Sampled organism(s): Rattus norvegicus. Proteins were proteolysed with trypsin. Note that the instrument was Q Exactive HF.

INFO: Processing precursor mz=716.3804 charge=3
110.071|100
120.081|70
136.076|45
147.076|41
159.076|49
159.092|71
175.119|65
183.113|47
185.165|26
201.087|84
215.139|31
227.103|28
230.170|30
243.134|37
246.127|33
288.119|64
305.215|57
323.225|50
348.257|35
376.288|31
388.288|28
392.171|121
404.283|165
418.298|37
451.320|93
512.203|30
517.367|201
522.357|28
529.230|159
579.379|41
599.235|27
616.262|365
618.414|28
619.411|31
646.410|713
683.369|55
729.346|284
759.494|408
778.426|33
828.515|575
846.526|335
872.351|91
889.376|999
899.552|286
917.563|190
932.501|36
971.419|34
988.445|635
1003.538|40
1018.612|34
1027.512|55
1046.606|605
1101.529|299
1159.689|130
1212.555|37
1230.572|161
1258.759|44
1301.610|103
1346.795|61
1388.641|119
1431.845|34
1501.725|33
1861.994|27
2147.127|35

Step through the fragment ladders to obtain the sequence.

Neutral mass 2146.119 Da (precursor m/z 716.3804, 3+).

The y-ion series, read from the C-terminus, with a start of 19.018 (water plus a proton):
y1 175.119: +156.101 = R
y3 392.171: +217.052 = possibly C(+57.02) + G
y4 529.230: +137.059 = H
y5 616.262: +87.032 = S
y6 729.346: +113.084 = L/I
y7 889.376: +160.030 = C(+57.02)
y8 988.445: +99.069 = V
y9 1101.529: +113.084 = L/I
y10 1230.572: +129.043 = E
y11 1301.610: +71.038 = A
y12 1388.641: +87.031 = S
y13 1501.725: +113.084 = L/I
The whole peptide (MH+) lies 645.40 above the last y ion, matching an unresolved gap

b series (read from the N-terminus; start 1.007, a proton):
b1 404.283: +403.276 = V with the terminal +304.21
b2 517.367: +113.084 = L/I
b3 646.410: +129.043 = E
b4 759.494: +113.084 = L/I
b5 846.526: +87.032 = S
b6 917.563: +71.037 = A
b7 1046.606: +129.043 = E
b8 1159.689: +113.083 = L/I
b9 1258.759: +99.070 = V

Result: [+304.2071]-VLELSAELVC[+57.0215]LSH(217.052 Da)R, incomplete where a mass is shown. Leu and Ile weigh the same, so both are written L.

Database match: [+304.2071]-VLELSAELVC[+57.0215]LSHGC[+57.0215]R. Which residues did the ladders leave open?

GC[+57.0215] weighs 217.052, for the gap of 217.052.
The peptide's calculated mass is 2146.120 Da.

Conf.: 0.99
Ions assigned: immonium H at 110.071, internal SA at 159.076, y1 at 175.119, internal AE at 201.087, internal LE-CO at 215.139, internal LE at 243.134, internal SAE at 288.119, intact tag at 305.215, a1 at 376.288, y3 at 392.171, b1 at 404.283, y4-NH3 at 512.203, b2 at 517.367, y4 at 529.230, y5-NH3 at 599.235, y5 at 616.262, a3 at 618.414, b3 at 646.410, y6 at 729.346, b4 at 759.494, b5-H2O at 828.515, b5 at 846.526, y7-NH3 at 872.351, y7 at 889.376, b6-H2O at 899.552, b6 at 917.563, y8-NH3 at 971.419, y8 at 988.445, a7 at 1018.612, b7 at 1046.606, y9 at 1101.529, b8 at 1159.689, y10-H2O at 1212.555, y10 at 1230.572, b9 at 1258.759, y11 at 1301.610, y12 at 1388.641, y13 at 1501.725, prec at 2147.127